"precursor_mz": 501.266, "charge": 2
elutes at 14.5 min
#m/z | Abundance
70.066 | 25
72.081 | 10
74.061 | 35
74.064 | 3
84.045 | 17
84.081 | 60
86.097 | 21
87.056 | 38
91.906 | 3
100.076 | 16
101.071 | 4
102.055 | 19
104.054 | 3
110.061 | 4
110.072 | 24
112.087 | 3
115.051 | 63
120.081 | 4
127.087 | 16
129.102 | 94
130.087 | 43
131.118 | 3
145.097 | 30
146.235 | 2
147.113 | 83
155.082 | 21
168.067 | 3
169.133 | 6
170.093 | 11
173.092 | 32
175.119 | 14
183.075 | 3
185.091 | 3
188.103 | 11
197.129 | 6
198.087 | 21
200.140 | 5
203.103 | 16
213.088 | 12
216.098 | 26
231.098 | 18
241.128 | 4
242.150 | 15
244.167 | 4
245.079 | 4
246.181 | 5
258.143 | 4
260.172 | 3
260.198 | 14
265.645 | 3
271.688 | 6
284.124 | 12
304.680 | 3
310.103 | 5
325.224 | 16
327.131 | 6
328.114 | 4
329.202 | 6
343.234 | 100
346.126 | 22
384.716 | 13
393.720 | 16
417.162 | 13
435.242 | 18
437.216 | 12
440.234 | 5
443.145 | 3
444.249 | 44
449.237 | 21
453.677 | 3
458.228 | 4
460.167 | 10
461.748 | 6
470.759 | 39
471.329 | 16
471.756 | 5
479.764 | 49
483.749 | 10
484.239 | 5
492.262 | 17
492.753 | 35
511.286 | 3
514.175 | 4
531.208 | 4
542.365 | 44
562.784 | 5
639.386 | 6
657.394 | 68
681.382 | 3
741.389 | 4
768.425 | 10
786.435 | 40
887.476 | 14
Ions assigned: 343.234: y3; 129.102: y1-H2O; 147.113: y1; 657.394: y6; 115.051: b1; 84.081: Imm-K-NH3; 444.249: y8^2; 542.365: y5; 130.087: y1-NH3; 786.435: y7; 87.056: a1; 492.753: parent-NH3^2; 74.061: Imm-T; 216.098: b2; 70.066: Imm-P; 346.126: TED internal; 198.087: b2-H2O; 102.055: Imm-E; 435.242: y8-H2O^2; 231.098: TE internal; 492.262: parent-H2O^2; 84.045: Imm-E-H2O; 203.103: TE-CO internal; 393.720: y7^2; 325.224: y3-H2O; 471.329: y4; 887.476: y8; 384.716: y7-H2O^2; 417.162: TEDA internal; 213.088: TE-H2O internal; 188.103: a2; 72.081: Imm-V; 460.167: b4; 768.425: y7-H2O; 169.133: PV-CO internal; 197.129: PV internal; 639.386: y6-H2O; 327.131: b3-H2O; 271.688: y5^2; 329.202: y6^2; 246.181: y2; 200.140: AK internal; 531.208: b5; 245.079: ED internal; 328.114: TED-H2O internal
Rank 1: [Carbamyl]-ATEDAKPVK
ID confidence: 0.99
Next best: none found
Calculated monoisotopic mass: 1000.5189 Da; Matched intensity: 71%; Bond coverage: 8 of 8; Source protein: STAGA complex 65 subunit gamma (SUPT7L, O94864); Protein's organism: Homo sapiens; Order taken from the database: none

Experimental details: Taxonomy: Homo sapiens. Proteolytic enzyme: trypsin. Fragmentation was done with HCD.